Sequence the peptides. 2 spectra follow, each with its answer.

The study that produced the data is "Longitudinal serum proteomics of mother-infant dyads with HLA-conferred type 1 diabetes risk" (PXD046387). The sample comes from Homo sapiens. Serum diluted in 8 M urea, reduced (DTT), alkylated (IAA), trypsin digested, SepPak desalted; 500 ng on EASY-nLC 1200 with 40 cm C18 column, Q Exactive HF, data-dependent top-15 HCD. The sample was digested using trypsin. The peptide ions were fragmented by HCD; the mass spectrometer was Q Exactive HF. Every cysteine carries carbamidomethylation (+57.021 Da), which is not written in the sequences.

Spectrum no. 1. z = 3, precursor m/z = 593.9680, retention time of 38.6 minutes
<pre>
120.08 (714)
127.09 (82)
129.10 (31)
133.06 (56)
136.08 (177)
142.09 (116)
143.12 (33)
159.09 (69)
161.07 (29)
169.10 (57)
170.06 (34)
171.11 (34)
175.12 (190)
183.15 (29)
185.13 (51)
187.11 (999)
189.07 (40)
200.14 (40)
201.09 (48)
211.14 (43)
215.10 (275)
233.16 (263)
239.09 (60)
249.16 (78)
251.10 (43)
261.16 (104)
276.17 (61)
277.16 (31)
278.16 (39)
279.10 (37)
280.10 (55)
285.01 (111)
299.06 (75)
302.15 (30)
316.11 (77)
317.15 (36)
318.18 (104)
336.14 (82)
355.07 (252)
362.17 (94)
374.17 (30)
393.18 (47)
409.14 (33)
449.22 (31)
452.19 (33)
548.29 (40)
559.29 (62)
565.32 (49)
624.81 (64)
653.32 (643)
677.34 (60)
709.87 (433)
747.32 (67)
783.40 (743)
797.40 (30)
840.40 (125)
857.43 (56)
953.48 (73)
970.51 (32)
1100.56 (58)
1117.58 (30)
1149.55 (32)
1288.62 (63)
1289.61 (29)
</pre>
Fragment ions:
m/z 175.12: y1
m/z 565.32: y4
m/z 857.43: y6
m/z 970.51: y7
m/z 1117.58: y8
m/z 559.29: y8 2+
m/z 624.81: y9 2+
m/z 653.32: y10 2+
m/z 709.87: y11 2+
m/z 783.40: y12 2+
m/z 215.10: b2
m/z 362.17: b3
m/z 548.29: y4-NH3
m/z 677.34: y5-NH3
m/z 840.40: y6-NH3
m/z 953.48: y7-NH3
m/z 1100.56: y8-NH3
m/z 1288.62: y10-NH3
m/z 187.11: a2
m/z 143.12: int(LG-CO)
m/z 161.07: int(GM-CO)
m/z 171.11: int(LG)
m/z 189.07: int(GM)
m/z 233.16: int(FL-CO)
m/z 249.16: int(LY-CO)
m/z 261.16: int(FL)
m/z 277.16: int(LY)
m/z 302.15: int(LGM)
m/z 318.18: int(FLG)
m/z 336.14: int(GMF)
m/z 449.22: int(FLGM)
m/z 120.08: immonium F
m/z 136.08: immonium Y
First choice: DVFLGMFLYEYARR, probability 99%
Theoretical neutral mass: 1778.8814 Da

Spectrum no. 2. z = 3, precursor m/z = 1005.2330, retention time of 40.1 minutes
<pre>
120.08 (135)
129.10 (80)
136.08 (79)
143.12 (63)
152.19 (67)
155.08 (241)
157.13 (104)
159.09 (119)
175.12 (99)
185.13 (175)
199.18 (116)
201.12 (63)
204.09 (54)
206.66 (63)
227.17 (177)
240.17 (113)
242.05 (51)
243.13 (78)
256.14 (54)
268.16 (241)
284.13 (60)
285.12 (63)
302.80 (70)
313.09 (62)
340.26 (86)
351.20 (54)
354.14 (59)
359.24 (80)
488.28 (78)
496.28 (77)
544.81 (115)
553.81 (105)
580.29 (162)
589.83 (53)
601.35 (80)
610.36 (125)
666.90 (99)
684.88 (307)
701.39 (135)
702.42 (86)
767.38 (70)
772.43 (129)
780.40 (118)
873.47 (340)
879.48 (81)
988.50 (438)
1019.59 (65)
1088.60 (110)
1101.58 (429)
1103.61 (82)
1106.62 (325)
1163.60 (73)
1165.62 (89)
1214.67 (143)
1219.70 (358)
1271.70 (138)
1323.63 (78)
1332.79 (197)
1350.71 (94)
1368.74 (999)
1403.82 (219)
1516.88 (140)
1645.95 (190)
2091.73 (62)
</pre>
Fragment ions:
m/z 175.12: y1
m/z 359.24: y3
m/z 488.28: y4
m/z 701.39: y6
m/z 351.20: y6 2+
m/z 772.43: y7
m/z 873.47: y8
m/z 988.50: y9
m/z 1101.58: y10
m/z 1214.67: y11
m/z 1271.70: y12
m/z 1368.74: y13
m/z 684.88: y13 2+
m/z 227.17: b2
m/z 340.26: b3
m/z 1019.59: b9
m/z 1106.62: b10
m/z 553.81: b10 2+
m/z 1219.70: b11
m/z 610.36: b11 2+
m/z 1332.79: b12
m/z 666.90: b12 2+
m/z 1403.82: b13
m/z 702.42: b13 2+
m/z 1516.88: b14
m/z 1645.95: b15
m/z 1088.60: b10-H2O
m/z 544.81: b10-H2O 2+
m/z 601.35: b11-H2O 2+
m/z 199.18: a2
m/z 155.08: int(PG)
m/z 157.13: int(LA-CO)
m/z 185.13: int(LA)
m/z 201.12: int(LS)
m/z 243.13: int(LE)
m/z 268.16: int(PGI)
m/z 496.28: int(PGILD)
First choice: LLLLDLSHNSLLALEPGILDTANVEALR, probability 99%
Theoretical neutral mass: 3012.6859 Da